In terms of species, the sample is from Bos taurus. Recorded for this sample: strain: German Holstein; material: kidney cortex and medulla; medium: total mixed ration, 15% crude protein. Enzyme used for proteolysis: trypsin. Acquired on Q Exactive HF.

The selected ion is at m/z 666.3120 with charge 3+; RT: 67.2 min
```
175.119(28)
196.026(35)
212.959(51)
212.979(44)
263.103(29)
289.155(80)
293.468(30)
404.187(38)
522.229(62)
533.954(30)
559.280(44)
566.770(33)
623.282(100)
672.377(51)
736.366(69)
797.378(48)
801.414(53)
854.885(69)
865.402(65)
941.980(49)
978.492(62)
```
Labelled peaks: y1 = 175.119, y4 = 522.229, y5 = 623.282, y6 = 736.366, y7 = 865.402, y8 = 978.492, y14 2+ = 797.378, y15 2+ = 854.885, b2 = 289.155, b3 = 404.187, b10 2+ = 566.770, y5-CH4SO = 559.280, y7-CH4SO = 801.414, internal FD = 263.103
Top candidate: [+27.9949]-LFDSNNDGKLELTEM[+15.9949]AR [fair]
Precursor neutral mass: 1995.914 Da